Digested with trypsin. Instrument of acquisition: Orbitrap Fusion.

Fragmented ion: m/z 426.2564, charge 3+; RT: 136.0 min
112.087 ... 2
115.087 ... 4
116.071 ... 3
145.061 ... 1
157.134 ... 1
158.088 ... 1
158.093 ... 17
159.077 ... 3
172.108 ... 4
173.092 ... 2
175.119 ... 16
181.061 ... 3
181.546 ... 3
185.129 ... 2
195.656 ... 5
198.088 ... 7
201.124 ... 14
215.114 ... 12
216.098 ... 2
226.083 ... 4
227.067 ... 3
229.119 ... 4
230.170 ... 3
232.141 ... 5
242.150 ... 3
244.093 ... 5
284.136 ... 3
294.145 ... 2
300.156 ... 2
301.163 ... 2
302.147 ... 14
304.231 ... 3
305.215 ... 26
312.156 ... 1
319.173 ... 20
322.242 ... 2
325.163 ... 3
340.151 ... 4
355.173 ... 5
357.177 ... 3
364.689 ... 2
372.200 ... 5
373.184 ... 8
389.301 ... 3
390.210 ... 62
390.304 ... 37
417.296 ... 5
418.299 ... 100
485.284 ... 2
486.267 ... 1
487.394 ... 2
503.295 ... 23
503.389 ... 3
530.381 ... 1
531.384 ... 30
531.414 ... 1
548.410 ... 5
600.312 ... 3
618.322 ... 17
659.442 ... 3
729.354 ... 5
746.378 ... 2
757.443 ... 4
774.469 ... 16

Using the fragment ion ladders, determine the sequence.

Precursor m/z = 426.2564, charge = 3+, neutral mass = 1275.747 Da.

y series, C-terminal residue first, counted from water plus a proton (19.018):
y1 175.119: +156.101 = R
y2 232.141: +57.022 = G
y3 319.173: +87.032 = S
y4 390.210: +71.037 = A
y5 503.295: +113.085 = L/I
y6 618.322: +115.027 = D
y7 746.378: +128.056 = Q
From the last y ion up to MH+: 530.38 = possibly L/I + L/I, after taking off the terminal +304.21

b ladder (N-terminus first), start = proton (1.007):
b1 418.299: +417.292 = L/I with the terminal +304.21
b2 531.384: +113.085 = L/I
b3 659.442: +128.058 = Q
b4 774.469: +115.027 = D

The peptide matched here is (+304.21)-ILQDIASGR; its mass is calculated as 1275.747 Da. Note that the steps do not separate L from I.

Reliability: almost certain, 99%
Ions assigned:
- 112.087: immonium R-NH3
- 145.061: int. SG
- 157.134: int. IA-CO
- 158.093: y1-NH3
- 159.077: int. AS
- 175.119: y1
- 185.129: int. IA
- 198.088: int. ASG-H2O
- 201.124: int. DI-CO
- 215.114: y2-NH3
- 216.098: int. ASG
- 229.119: int. DI
- 232.141: y2
- 242.150: int. LQ
- 244.093: int. QD
- 300.156: int. DIA
- 301.163: y3-H2O
- 302.147: y3-NH3
- 305.215: whole tag
- 319.173: y3
- 357.177: int. LQD
- 364.689: y7-H2O^2
- 372.200: y4-H2O
- 373.184: y4-NH3
- 390.210: y4
- 390.304: a1
- 418.299: b1
- 485.284: y5-H2O
- 486.267: y5-NH3
- 503.295: y5
- 503.389: a2
- 531.384: b2
- 600.312: y6-H2O
- 618.322: y6
- 659.442: b3
- 729.354: y7-NH3
- 746.378: y7
- 757.443: b4-NH3
- 774.469: b4